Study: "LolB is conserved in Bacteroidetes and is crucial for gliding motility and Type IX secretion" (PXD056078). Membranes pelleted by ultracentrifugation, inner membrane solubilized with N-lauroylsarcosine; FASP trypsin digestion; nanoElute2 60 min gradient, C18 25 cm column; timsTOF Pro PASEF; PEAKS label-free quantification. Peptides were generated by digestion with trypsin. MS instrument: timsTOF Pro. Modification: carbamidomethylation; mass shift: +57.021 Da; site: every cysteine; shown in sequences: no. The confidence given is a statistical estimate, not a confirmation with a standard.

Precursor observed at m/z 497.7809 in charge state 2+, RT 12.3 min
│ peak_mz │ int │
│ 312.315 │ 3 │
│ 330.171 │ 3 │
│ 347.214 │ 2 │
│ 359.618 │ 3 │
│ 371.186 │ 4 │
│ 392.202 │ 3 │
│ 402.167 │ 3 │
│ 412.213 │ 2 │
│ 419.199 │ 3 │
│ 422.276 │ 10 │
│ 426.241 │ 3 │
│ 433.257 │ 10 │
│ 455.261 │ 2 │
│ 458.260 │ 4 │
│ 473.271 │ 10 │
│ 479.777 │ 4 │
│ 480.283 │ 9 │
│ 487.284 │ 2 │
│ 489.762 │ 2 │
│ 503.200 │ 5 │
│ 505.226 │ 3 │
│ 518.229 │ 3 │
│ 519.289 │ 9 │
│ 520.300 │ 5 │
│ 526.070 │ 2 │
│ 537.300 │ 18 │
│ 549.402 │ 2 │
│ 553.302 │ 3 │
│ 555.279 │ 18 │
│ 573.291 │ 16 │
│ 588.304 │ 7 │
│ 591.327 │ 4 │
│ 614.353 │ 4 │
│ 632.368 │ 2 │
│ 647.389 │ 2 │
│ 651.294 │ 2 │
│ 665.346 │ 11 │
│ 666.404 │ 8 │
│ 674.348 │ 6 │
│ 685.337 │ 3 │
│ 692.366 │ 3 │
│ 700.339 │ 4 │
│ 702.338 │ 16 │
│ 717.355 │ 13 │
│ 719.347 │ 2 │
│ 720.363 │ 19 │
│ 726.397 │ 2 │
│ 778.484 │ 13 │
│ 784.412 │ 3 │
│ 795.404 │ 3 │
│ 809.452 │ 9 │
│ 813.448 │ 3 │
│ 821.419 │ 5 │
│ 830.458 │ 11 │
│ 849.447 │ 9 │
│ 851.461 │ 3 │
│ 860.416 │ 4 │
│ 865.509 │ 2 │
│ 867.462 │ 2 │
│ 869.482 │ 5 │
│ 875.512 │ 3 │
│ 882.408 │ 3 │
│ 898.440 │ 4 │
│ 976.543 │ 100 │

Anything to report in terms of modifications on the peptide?
No modification to report.

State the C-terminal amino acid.
Lysine, written K.

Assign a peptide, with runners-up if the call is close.
ESLKDFKK (99%)

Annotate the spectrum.
330.171: b3, 422.276: y3, 433.257: y7++, 458.260: b4, 519.289: y4-H2O, 537.300: y4, 555.279: b5-H2O, 573.291: b5, 647.389: y5-H2O, 692.366: a6, 702.338: b6-H2O, 720.363: b6, 778.484: y6, 865.509: y7